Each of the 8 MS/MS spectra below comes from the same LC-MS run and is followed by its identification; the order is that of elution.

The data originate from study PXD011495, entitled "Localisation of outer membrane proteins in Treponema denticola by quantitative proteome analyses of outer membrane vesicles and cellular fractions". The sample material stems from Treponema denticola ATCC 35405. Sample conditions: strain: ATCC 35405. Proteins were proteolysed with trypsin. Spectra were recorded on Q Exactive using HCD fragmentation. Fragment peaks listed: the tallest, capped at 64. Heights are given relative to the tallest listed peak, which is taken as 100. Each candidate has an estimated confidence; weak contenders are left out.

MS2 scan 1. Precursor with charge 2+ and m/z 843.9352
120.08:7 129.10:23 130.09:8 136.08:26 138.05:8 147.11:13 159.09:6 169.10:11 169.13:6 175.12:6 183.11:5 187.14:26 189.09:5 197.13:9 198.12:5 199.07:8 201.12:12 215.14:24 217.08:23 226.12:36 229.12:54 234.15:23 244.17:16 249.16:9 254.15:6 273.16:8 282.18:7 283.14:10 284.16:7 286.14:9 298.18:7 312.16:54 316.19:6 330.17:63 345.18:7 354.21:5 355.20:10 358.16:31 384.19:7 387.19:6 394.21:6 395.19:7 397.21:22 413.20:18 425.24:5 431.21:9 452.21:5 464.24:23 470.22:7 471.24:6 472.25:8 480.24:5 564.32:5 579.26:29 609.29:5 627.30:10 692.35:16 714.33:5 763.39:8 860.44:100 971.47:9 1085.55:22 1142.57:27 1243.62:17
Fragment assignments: 147.11 [y1 +K], 234.15 [y2 +S], 464.24 [y4 +TE], 579.26 [y5 +D], 692.35 [y6 +I], 763.39 [y7 +A], 860.44 [y8 +P], 1085.55 [y10 +PQ], 1142.57 [y11 +G], 1243.62 [y12 +T], 229.12 [b2 +ID], 330.17 [b3 +T], 129.10 [y1-H2O], 130.09 [y1-NH3], 345.18 [y3-H2O], 971.47 [y9-NH3], 312.16 [b3-H2O], 425.24 [b4-H2O], 201.12 [a2], 169.10 [internal-PA], 187.14 [internal-TL-CO], 189.09 [internal-DT-CO], 197.13 [internal-TL-H2O], 198.12 [internal-PQ-CO], 199.07 [internal-DT-H2O], 215.14 [internal-TL], 217.08 [internal-DT], 226.12 [internal-PQ], 282.18 [internal-PAI], 283.14 [internal-GPQ], 298.18 [internal-TLT-H2O], 316.19 [internal-TLT], 384.19 [internal-TGPQ], 394.21 [internal-PQPA], 431.21 [internal-DTLT], 627.30 [internal-PAIDTE]
Interpretation: IDTLTGPQPAIDTESK with an M+1 precursor
Estimated confidence: confident, 99%
Other possibilities: -
Matched intensity: 73%
Bonds covered: 12 of 15
Neutral mass: 1685.856 Da (M+1 peak)

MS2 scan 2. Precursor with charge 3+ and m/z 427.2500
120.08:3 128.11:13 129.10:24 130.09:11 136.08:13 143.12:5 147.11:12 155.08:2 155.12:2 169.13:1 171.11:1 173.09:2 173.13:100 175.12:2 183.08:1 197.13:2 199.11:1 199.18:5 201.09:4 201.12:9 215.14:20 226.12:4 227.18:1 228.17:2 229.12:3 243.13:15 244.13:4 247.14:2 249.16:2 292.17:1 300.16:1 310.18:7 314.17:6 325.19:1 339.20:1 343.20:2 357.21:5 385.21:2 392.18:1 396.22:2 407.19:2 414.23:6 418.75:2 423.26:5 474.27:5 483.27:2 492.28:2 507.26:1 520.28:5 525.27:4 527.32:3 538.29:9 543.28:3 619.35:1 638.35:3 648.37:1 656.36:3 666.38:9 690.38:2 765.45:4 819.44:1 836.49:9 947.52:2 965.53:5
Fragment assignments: 147.11 [y1 +K], 310.18 [y2 +Y], 423.26 [y3 +L], 538.29 [y4 +D], 666.38 [y5 +K], 765.45 [y6 +V], 836.49 [y7 +A], 418.75 [y7^2], 965.53 [y8 +E], 483.27 [y8^2], 201.12 [b2 +SI], 129.10 [y1-H2O], 130.09 [y1-NH3], 292.17 [y2-H2O], 520.28 [y4-H2O], 648.37 [y5-H2O], 325.19 [y5-NH3^2], 947.52 [y8-H2O], 474.27 [y8-H2O^2], 173.13 [a2], 143.12 [internal-AV-CO], 171.11 [internal-AV], 173.09 [internal-EA-CO], 183.08 [internal-EA-H2O], 199.18 [internal-II-CO], 201.09 [internal-EA], 215.14 [internal-IE-CO], 227.18 [internal-II], 228.17 [internal-VK], 229.12 [internal-DL], 243.13 [internal-IE], 244.13 [internal-KD], 300.16 [internal-EAV], 314.17 [internal-IEA], 343.20 [internal-VKD], 357.21 [internal-KDL], 392.18 [internal-DLY], 414.23 [internal-AVKD], 136.08 [immonium Y]
Interpretation: SIIEAVKDLYK with an M+1 precursor
Estimated confidence: confident, 99%
Other possibilities: -
Matched intensity: 83%
Bonds covered: 9 of 10
Neutral mass: 1278.728 Da (M+1 peak)

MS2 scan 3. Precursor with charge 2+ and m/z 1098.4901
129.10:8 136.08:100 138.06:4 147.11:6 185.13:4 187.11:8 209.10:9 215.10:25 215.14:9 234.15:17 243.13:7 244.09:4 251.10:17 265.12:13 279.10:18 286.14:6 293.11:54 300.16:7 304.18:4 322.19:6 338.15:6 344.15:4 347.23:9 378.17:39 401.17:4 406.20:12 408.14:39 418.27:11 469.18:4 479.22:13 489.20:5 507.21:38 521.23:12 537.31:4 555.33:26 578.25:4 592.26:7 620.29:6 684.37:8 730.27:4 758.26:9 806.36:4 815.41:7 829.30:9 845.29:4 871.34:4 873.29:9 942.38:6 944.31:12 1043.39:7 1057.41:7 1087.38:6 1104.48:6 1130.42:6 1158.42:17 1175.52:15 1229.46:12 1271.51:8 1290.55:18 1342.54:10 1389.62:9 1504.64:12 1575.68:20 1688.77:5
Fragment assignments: 147.11 [y1 +K], 234.15 [y2 +S], 347.23 [y3 +I], 418.27 [y4 +A], 555.33 [y5 +H], 684.37 [y6 +E], 815.41 [y7 +M], 1104.48 [y9 +C(cam)E], 1175.52 [y10 +A], 1290.55 [y11 +D], 1389.62 [y12 +V], 1504.64 [y13 +D], 1575.68 [y14 +A], 1688.77 [y15 +I], 215.10 [b2 +VD], 378.17 [b3 +Y], 507.21 [b4 +E], 620.29 [b5 +I], 806.36 [b7 +AD], 129.10 [y1-H2O], 537.31 [y5-H2O], 489.20 [b4-H2O], 187.11 [a2], 185.13 [internal-IA], 209.10 [internal-HA], 215.14 [internal-EI-CO], 243.13 [internal-EI], 251.10 [internal-DY-CO], 265.12 [internal-YE-CO], 279.10 [internal-DY], 286.14 [internal-ADV], 293.11 [internal-YE], 300.16 [internal-IAD], 322.19 [internal-HAI], 338.15 [internal-EHA], 401.17 [internal-ADVD], 406.20 [internal-YEI], 408.14 [internal-DYE], 469.18 [internal-MEHA], 521.23 [internal-DYEI], 136.08 [immonium Y]
Interpretation: VDYEIADVDAC(cam)EMEHAISK with an M+1 precursor
Estimated confidence: confident, 99%
Other possibilities: -
Matched intensity: 79%
Bonds covered: 16 of 18
Neutral mass: 2194.966 Da (M+1 peak)

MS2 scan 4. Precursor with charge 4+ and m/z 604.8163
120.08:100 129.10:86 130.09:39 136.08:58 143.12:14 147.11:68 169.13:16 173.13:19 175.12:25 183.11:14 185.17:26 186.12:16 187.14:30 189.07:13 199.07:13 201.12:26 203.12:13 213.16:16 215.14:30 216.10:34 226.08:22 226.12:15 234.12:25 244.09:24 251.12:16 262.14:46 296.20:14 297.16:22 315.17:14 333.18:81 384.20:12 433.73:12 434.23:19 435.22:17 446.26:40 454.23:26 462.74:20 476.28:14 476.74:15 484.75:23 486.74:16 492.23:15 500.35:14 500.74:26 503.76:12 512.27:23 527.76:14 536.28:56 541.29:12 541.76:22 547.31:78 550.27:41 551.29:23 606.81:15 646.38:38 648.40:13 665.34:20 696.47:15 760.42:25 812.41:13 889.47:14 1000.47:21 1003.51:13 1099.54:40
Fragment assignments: 147.11 [y1 +K], 262.14 [y2 +D], 333.18 [y3 +A], 446.26 [y4 +L], 547.31 [y5 +T], 646.38 [y6 +V], 760.42 [y7 +N], 889.47 [y8 +E], 1003.51 [y9 +N], 551.29 [b5], 665.34 [b6 +N], 812.41 [b7 +F], 1000.47 [b9 +MG], 500.74 [b9^2], 1099.54 [b10 +V], 550.27 [b10^2], 606.81 [b11^2 +I], 129.10 [y1-H2O], 130.09 [y1-NH3], 315.17 [y3-H2O], 492.23 [b9-NH3^2], 541.76 [b10-NH3^2], 173.13 [internal-VT-CO], 183.11 [internal-VT-H2O], 185.17 [internal-VI-CO], 186.12 [internal-GK], 187.14 [internal-TL-CO], 189.07 [internal-MG], 201.12 [internal-VT], 213.16 [internal-VI], 215.14 [internal-TL], 216.10 [internal-TN], 226.08 [internal-NE-H2O], 244.09 [internal-NE], 120.08 [immonium F]
Interpretation: HGKDINFMGVIVTNENVTLADK with an M+1 precursor
Estimated confidence: confident, 99%
Other possibilities: -
Matched intensity: 67%
Bonds covered: 15 of 21
Neutral mass: 2415.236 Da (M+1 peak)

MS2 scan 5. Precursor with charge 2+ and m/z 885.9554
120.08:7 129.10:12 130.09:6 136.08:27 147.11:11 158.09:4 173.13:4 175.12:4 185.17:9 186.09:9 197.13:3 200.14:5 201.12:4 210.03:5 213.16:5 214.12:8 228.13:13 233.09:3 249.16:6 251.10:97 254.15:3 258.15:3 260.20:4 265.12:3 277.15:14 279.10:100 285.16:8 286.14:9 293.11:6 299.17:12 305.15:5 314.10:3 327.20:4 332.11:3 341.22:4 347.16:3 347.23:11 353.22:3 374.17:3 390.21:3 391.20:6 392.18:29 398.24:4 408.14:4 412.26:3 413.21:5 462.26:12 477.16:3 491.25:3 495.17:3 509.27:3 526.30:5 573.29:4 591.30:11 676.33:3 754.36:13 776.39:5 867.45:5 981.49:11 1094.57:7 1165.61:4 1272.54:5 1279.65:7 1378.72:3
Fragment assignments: 147.11 [y1 +K], 260.20 [y2 +I], 347.23 [y3 +S], 462.26 [y4 +D], 591.30 [y5 +E], 754.36 [y6 +Y], 867.45 [y7 +L], 981.49 [y8 +N], 1094.57 [y9 +I], 1165.61 [y10 +A], 1279.65 [y11 +N], 1378.72 [y12 +V], 279.10 [b2 +DY], 392.18 [b3 +L], 491.25 [b4 +V], 676.33 [b6 +NA], 129.10 [y1-H2O], 130.09 [y1-NH3], 573.29 [y5-H2O], 374.17 [b3-H2O], 251.10 [a2], 158.09 [internal-NA-CO], 173.13 [internal-SI-CO], 185.17 [internal-LV-CO], 186.09 [internal-NA], 200.14 [internal-IN-CO], 201.12 [internal-SI], 213.16 [internal-LV], 214.12 [internal-VN], 228.13 [internal-IN], 249.16 [internal-YL-CO], 265.12 [internal-YE-CO], 277.15 [internal-YL], 285.16 [internal-VNA], 293.11 [internal-YE], 299.17 [internal-NAI], 314.10 [internal-EDS-H2O], 327.20 [internal-LVN], 332.11 [internal-EDS], 341.22 [internal-INL], 391.20 [internal-NLY], 398.24 [internal-LVNA], 408.14 [internal-YED], 412.26 [internal-AINL], 413.21 [internal-NAIN], 495.17 [internal-YEDS], 136.08 [immonium Y]
Interpretation: DYLVNAINLYEDSIK with an M+1 precursor
Estimated confidence: confident, 99%
Other possibilities: -
Matched intensity: 88%
Bonds covered: 13 of 14
Neutral mass: 1769.896 Da (M+1 peak)

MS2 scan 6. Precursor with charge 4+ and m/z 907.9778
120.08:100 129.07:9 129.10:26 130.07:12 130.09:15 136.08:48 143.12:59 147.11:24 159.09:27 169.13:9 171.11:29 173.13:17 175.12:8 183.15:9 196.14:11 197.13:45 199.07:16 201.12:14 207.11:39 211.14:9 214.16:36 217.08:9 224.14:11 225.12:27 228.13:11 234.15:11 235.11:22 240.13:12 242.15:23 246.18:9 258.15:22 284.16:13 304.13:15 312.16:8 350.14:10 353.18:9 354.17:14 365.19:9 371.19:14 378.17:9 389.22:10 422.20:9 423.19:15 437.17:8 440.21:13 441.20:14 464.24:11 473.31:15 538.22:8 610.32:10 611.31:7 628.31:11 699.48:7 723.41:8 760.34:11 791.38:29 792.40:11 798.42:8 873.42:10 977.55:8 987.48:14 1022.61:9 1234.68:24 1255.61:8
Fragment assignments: 147.11 [y1 +K], 246.18 [y2 +V], 473.31 [y4 +NL], 699.48 [y6 +LI], 1022.61 [y9 +HAD], 1234.68 [y11 +PD], 977.55 [y17^2], 242.15 [b2 +QL], 371.19 [b3 +E], 129.10 [y1-H2O], 130.09 [y1-NH3], 798.42 [y14-H2O^2], 224.14 [b2-H2O], 225.12 [b2-NH3], 353.18 [b3-H2O], 354.17 [b3-NH3], 440.21 [b4-H2O], 441.20 [b4-NH3], 610.32 [b6-H2O], 611.31 [b6-NH3], 723.41 [b7-H2O], 214.16 [a2], 143.12 [internal-IG-CO], 171.11 [internal-IG], 173.13 [internal-SI-CO], 199.07 [internal-ES-H2O], 201.12 [internal-SI], 207.11 [internal-SF-CO], 217.08 [internal-ES], 228.13 [internal-LN], 235.11 [internal-SF], 240.13 [internal-SIG-H2O], 258.15 [internal-SIG], 350.14 [internal-SFD], 365.19 [internal-LNH], 378.17 [internal-DYV], 437.17 [internal-SSFD], 120.08 [immonium F], 136.08 [immonium Y]
Interpretation: QLESIGLSFSSFDYVILNHLEPDHADLINLVK with an M+2 precursor
Estimated confidence: fairly confident, 90%
Other possibilities: -
Matched intensity: 70%
Bonds covered: 9 of 31
Neutral mass: 3627.882 Da (M+2 peak)

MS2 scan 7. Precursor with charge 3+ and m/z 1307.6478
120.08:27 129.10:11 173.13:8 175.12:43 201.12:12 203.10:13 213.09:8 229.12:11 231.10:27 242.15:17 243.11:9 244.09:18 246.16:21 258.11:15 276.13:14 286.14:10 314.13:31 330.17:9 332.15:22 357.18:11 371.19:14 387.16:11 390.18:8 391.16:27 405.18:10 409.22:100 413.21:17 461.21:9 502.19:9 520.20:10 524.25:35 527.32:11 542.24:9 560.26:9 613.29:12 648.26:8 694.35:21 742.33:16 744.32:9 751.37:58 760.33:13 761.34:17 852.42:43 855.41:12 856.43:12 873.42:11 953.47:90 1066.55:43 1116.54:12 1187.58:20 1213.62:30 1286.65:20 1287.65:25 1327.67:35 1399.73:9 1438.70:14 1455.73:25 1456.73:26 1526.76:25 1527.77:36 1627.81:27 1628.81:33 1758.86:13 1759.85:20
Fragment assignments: 175.12 [y1 +R], 246.16 [y2 +A], 409.22 [y3 +Y], 524.25 [y4 +D], 694.35 [y6 +GI], 751.37 [y7 +G], 852.42 [y8 +T], 953.47 [y9 +T], 1066.55 [y10 +I], 1213.62 [y11 +F], 1327.67 [y12 +N], 1455.73 [y13 +Q], 1526.76 [y14 +A], 1627.81 [y15 +T], 1758.86 [y16 +M], 231.10 [b2 +TE], 332.15 [b3 +T], 560.26 [b5 +VE], 760.33 [b7 +AE], 873.42 [b8 +L], 1116.54 [b10 +KD], 1187.58 [b11 +A], 1286.65 [b12 +V], 1399.73 [b13 +L], 1438.70 [y13-NH3], 213.09 [b2-H2O], 314.13 [b3-H2O], 413.21 [b4-H2O], 542.24 [b5-H2O], 613.29 [b6-H2O], 742.33 [b7-H2O], 855.41 [b8-H2O], 203.10 [a2], 173.13 [internal-TV-CO], 201.12 [internal-TV], 229.12 [internal-VE], 242.15 [internal-LQ], 243.11 [internal-QN], 244.09 [internal-QD], 258.11 [internal-QE], 276.13 [internal-FQ], 330.17 [internal-ETV], 357.18 [internal-QDL], 371.19 [internal-LQE], 387.16 [internal-QEF-H2O], 390.18 [internal-QNF], 391.16 [internal-FQD], 405.18 [internal-QEF], 461.21 [internal-AQNF], 520.20 [internal-EFQD], 120.08 [immonium F], 761.34 [b7 M+1], 1287.65 [b12 M+1], 1456.73 [y13 M+1], 1527.77 [y14 M+1], 1628.81 [y15 M+1], 1759.85 [y16 M+1]
Interpretation: TETVEAELKDAVLQEFQDLMTAQNFITTGGIDYAR with an M+3 precursor
Estimated confidence: confident, 98%
Other possibilities: -
Matched intensity: 95%
Bonds covered: 24 of 34
Neutral mass: 3919.922 Da (M+3 peak)

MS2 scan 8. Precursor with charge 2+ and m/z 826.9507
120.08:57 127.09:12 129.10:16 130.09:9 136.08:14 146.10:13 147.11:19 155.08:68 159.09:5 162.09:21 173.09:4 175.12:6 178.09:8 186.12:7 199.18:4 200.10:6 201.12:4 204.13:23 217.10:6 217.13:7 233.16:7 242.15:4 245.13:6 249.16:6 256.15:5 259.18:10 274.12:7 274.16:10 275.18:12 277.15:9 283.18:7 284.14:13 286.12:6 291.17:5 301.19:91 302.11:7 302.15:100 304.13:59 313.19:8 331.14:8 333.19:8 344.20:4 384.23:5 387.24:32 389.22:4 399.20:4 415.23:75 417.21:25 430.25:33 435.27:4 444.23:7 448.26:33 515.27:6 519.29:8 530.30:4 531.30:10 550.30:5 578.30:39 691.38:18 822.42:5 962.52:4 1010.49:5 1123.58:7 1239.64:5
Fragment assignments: 147.11 [y1 +K], 204.13 [y2 +G], 301.19 [y3 +P], 448.26 [y4 +F], 519.29 [y5 +A], 962.52 [y9], 155.08 [b2 +(+26)-AG], 302.15 [b3 +F], 415.23 [b4 +I], 578.30 [b5 +Y], 691.38 [b6 +L], 822.42 [b7 +M], 129.10 [y1-H2O], 130.09 [y1-NH3], 186.12 [y2-H2O], 283.18 [y3-H2O], 430.25 [y4-H2O], 284.14 [b3-H2O], 127.09 [a2], 274.16 [a3], 387.24 [a4], 550.30 [a5], 200.10 [internal-AQ], 242.15 [internal-QI], 245.13 [internal-LM], 249.16 [internal-IY-CO], 277.15 [internal-IY], 313.19 [internal-AQI], 331.14 [internal-MAQ], 384.23 [internal-AQIA], 444.23 [internal-LMAQ], 120.08 [immonium F], 136.08 [immonium Y]
Interpretation: (+26)-AGFIYLMAQIAFPGK
Estimated confidence: fairly confident, 90%
Other possibilities: -
Mass error: +4.4 ppm
Matched intensity: 73%
Bonds covered: 11 of 14
Neutral mass: 1651.887 Da